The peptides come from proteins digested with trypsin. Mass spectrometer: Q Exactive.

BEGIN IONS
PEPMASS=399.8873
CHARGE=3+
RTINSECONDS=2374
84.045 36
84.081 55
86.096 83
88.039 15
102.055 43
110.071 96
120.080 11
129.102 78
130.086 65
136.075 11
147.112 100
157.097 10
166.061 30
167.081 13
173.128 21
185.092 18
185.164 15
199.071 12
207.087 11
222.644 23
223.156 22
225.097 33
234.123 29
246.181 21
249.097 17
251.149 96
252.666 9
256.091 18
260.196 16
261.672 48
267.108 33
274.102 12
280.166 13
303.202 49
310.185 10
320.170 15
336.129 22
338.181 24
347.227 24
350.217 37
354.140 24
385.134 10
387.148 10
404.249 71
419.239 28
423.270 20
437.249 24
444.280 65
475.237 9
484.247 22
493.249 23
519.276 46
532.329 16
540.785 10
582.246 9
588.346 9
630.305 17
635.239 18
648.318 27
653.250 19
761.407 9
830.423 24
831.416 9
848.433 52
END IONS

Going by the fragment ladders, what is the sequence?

Precursor neutral mass is 1196.640 Da (m/z 399.8873, charge state 3+).

For the y series, read from the C-terminus and start from water plus a proton (19.018):
y1 147.112: +128.094 = K
y2 246.181: +99.069 = V
y3 303.202: +57.021 = G
y4 404.249: +101.047 = T
y5 519.276: +115.027 = D
y6 648.318: +129.042 = E
y7 761.407: +113.089 = L/I
y8 848.433: +87.026 = S
From the end of the y ladder to the whole peptide (MH+): 349.21 = a gap that this step does not resolve

From the N-terminus, the b series, with one proton (1.007) as its origin:
b? 350.217: +349.210 = a gap that this step does not resolve
b? 437.249: +87.032 = S

Sequence with mass gaps: [gap 349.210]SLEDTGVK. Each L may be isoleucine.

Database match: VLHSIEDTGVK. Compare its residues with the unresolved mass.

349.210 = VLH (calculated 349.211)
The peptide's calculated mass is 1196.640 Da.

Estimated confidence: confident
Fragment assignments: 84.045 immonium E-H2O | 84.081 immonium K-NH3 | 86.096 immonium L/I | 88.039 immonium D | 102.055 immonium E | 110.071 immonium H | 129.102 y1-H2O | 130.086 y1-NH3 | 147.112 y1 | 157.097 int GV | 185.164 a2 | 207.087 int HS-H2O | 223.156 int LH-CO | 225.097 int HS | 246.181 y2 | 251.149 int LH | 256.091 int DTG-H2O | 274.102 int DTG | 303.202 y3 | 320.170 int LHS-H2O | 338.181 int LHS | 350.217 b3 | 404.249 y4 | 419.239 b4-H2O | 437.249 b4 | 484.247 y9-H2O²⁺ | 493.249 y9²⁺ | 519.276 y5 | 540.785 y10-H2O²⁺ | 630.305 y6-H2O | 648.318 y6 | 761.407 y7 | 830.423 y8-H2O | 848.433 y8